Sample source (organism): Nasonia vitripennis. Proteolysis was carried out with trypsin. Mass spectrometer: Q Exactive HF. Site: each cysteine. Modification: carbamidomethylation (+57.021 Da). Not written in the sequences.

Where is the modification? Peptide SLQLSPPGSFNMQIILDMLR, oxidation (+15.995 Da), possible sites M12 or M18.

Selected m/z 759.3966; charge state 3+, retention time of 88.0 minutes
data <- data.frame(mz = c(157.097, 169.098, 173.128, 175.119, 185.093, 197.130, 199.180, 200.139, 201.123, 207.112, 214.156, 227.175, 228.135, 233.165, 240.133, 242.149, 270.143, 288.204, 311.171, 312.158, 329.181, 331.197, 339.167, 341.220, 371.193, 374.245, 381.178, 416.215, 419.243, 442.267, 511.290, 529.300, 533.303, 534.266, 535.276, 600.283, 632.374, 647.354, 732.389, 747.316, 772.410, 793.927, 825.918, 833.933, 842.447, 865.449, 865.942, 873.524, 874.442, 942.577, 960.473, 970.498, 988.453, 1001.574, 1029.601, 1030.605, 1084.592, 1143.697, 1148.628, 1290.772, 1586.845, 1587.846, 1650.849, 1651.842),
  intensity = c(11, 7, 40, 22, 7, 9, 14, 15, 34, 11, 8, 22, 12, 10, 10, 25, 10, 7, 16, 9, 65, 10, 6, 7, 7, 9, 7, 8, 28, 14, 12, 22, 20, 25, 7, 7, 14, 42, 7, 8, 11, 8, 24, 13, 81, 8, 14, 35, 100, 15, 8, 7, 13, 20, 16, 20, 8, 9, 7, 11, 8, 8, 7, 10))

The fragment evidence, y3 at 419.243, y5 at 647.354 and y7 at 873.524, agrees with M12 but not with M18. Modification site M12, peptide SLQLSPPGSFNM[Oxidation]QIILDMLR.

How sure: 0.99
Peak annotations: 175.119 = y1, 288.204 = y2, 419.243 = y3, 534.266 = y4, 647.354 = y5, 873.524 = y7, 1001.574 = y8, 1148.628 = y9, 1650.849 = y14, 825.918 = y14 2+, 874.442 = y15 2+, 201.123 = b2, 329.181 = b3, 442.267 = b4, 529.300 = b5, 842.447 = y15-CH4SO 2+, 865.449 = y15-H2O 2+, 865.942 = y15-NH3 2+, 311.171 = b3-H2O, 312.158 = b3-NH3, 511.290 = b5-H2O, 173.128 = a2, 157.097 = SP-CO internal, 185.093 = SP internal, 199.180 = II-CO internal, 214.156 = LQ-CO internal, 227.175 = II internal, 242.149 = LQ internal, 339.167 = SPPG internal, 1651.842 = y14 M+1